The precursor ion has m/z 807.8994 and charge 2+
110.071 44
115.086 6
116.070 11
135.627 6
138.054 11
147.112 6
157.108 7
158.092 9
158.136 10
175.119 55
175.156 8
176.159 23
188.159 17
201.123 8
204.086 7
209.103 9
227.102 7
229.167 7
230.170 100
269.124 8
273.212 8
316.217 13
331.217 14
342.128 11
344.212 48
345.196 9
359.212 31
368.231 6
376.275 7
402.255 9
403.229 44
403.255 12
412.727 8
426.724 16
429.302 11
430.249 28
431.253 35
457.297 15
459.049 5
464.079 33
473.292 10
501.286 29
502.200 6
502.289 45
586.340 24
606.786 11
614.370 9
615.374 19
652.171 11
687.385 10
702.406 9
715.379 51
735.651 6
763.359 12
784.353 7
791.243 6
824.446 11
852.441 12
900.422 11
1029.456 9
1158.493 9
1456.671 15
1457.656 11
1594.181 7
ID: (tmt)-NIEEHASSDVER
Posterior probability: 99%
Modifications: a TMT 6/10/11-plex tag on the N-terminus; Formula: C63[13C]4H108N19[15N]O26; Calculated monoisotopic mass: 1613.7848 Da; Precursor mass error: -0.4 ppm; Backbone bonds with an ion: 7 of 11; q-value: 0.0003; Protein match: Ras-related protein Rab-8B (RAB8B, Q92930); Residues: 105-116; Measured neutral mass: 1613.784 Da
Peak assignments:
imm H 110.071
y(1)-H2O 157.108
y(1)-NH3 158.092
y(1) 175.119
intact tag 230.170
a(1) 316.217
b(1) 344.212
y(3) 403.229
a(2) 429.302
b(2) 457.297
b(3) 586.340
b(9)++ 606.786
a(4) 687.385
b(4) 715.379
y(7) 763.359
a(5) 824.446
b(5) 852.441
y(8) 900.422
y(9) 1029.456
y(10) 1158.493

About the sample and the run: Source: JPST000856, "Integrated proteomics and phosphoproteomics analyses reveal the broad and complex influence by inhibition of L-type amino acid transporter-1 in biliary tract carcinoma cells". The sample material stems from Homo sapiens. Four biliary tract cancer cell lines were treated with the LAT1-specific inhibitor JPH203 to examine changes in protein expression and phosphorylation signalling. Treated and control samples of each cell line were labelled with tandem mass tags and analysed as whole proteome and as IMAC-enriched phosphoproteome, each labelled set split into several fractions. The sample: strain: KKU-100; material: biliary tract cancer cells; extract: whole proteome. Protein digestion was performed with trypsin. Mass spectrometer used: Q Exactive.